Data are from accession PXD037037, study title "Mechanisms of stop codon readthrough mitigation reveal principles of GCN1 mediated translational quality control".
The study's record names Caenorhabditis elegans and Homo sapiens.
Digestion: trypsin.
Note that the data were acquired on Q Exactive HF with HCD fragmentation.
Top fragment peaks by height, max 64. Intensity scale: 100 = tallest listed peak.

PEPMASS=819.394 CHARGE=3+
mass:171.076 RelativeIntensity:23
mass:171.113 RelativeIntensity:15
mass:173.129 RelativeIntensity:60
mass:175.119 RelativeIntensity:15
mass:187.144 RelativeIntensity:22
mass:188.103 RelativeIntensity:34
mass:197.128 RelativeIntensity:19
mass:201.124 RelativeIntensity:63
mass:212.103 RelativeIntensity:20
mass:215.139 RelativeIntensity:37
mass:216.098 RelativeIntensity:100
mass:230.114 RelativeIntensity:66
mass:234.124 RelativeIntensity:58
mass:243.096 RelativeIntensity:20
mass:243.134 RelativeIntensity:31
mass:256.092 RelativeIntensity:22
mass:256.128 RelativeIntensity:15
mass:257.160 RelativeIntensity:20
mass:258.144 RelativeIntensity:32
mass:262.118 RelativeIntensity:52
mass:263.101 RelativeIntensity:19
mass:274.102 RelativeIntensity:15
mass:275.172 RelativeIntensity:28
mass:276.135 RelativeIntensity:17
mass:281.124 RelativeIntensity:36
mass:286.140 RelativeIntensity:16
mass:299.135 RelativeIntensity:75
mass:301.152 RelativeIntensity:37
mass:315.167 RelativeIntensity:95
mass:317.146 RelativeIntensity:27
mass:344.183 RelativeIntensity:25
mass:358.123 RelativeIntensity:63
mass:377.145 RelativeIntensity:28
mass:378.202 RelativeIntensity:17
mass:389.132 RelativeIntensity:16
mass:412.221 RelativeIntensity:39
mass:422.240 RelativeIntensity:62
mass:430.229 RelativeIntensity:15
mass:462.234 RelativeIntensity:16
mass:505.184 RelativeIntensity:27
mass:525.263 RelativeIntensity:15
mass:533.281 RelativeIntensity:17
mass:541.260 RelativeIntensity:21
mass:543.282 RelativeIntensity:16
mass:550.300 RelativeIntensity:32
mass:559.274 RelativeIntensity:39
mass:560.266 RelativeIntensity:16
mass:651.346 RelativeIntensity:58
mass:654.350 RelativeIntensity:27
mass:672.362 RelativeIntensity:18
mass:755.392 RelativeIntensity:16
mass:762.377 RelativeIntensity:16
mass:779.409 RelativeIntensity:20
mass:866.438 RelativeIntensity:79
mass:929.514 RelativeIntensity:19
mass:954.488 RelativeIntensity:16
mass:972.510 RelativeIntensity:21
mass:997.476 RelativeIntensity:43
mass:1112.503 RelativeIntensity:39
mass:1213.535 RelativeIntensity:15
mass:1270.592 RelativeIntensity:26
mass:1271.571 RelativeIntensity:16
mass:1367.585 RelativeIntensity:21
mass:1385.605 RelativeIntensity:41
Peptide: NTTIEITQAVDGTDMSQTQFQK [very strong, 99%]
Modifications: none; Calculated mass: 2455.1537 Da; Backbone bonds with an ion: 16 of 21; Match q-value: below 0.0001; Species: Caenorhabditis elegans; Measured neutral mass: 2455.160 Da; Order not shown by the fragments: N1-T2, T7-A9, G12-T13, Q21-K22
Fragment matches:
171.113 int. AV
187.144 int. TI-CO
188.103 a2
197.128 int. TI-H2O
212.103 int. TQ-H2O
215.139 int. TI
216.098 b2
230.114 int. TQ
243.134 int. IE
256.092 int. DGT-H2O
257.160 y2-H2O
258.144 y2-NH3
274.102 int. DGT
275.172 y2
276.135 int. QF
286.140 int. AVD
299.135 b3-H2O
301.152 int. TQA
317.146 b3
344.183 int. TIE
389.132 int. DGTD
412.221 b4-H2O
422.240 y3
430.229 b4
533.281 y4-NH3
541.260 b5-H2O
550.300 y4
559.274 b5
651.346 y5
654.350 b6-H2O
672.362 b6
755.392 b7-H2O
762.377 y6-NH3
779.409 y6
866.438 y7
954.488 b9-H2O
972.510 b9
997.476 y8
1112.503 y9
1270.592 y11
1367.585 y12-H2O
1385.605 y12